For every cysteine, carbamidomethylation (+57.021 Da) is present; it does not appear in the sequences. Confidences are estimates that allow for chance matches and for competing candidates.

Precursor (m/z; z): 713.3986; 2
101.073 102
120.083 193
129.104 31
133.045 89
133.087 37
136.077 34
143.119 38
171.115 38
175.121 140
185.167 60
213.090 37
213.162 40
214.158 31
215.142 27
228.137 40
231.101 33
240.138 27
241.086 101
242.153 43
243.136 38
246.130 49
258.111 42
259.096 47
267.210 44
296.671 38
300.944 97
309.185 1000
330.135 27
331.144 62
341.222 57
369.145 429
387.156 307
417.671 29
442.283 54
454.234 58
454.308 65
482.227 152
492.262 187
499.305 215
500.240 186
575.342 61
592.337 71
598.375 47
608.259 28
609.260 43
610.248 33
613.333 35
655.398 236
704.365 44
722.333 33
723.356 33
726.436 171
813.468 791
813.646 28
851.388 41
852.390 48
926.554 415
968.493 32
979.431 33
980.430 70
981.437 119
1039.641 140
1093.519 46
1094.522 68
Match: EEQLISAGVGPGIR
How sure: almost certain, 99%
Mods: none
Monoisotopic mass: 1424.7623 Da
Precursor error: +14.2 ppm
Bond coverage: 10 of 13
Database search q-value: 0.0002
Source protein: diphosphomevalonate decarboxylase (mvaD, A0AAW8R687)
Position in protein: 308-321
Precursor neutral mass: 1424.783 Da
Order not shown by the fragments: P11-I13
Fragment ions: 101.073 Imm-Q | 143.119 internal-GI-28 | 171.115 internal-GI | 175.121 y1 | 214.158 internal-QL-28 | 228.137 internal-AGV | 231.101 a2 | 241.086 b2-18 | 242.153 internal-QL | 258.111 internal-EQ | 259.096 b2 | 369.145 b3-18 | 387.156 b3 | 442.283 y4 | 482.227 b4-18 | 499.305 y5 | 500.240 b4 | 598.375 y6 | 613.333 b5 | 655.398 y7 | 726.436 y8 | 813.468 y9 | 926.554 y10 | 1039.641 y11

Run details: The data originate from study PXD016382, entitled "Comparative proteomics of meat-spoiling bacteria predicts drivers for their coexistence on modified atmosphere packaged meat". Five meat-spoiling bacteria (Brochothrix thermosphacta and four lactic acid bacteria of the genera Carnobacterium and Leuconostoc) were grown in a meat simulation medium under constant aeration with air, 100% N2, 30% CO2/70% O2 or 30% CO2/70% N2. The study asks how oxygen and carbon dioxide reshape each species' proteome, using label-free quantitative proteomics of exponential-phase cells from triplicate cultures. Experimental condition: material: bacterial cells; medium: meat simulation medium; time: exponential growth phase. Enzymatic digestion was performed using trypsin. Peptides were fragmented with HCD and the spectra were recorded on Q Exactive HF-X.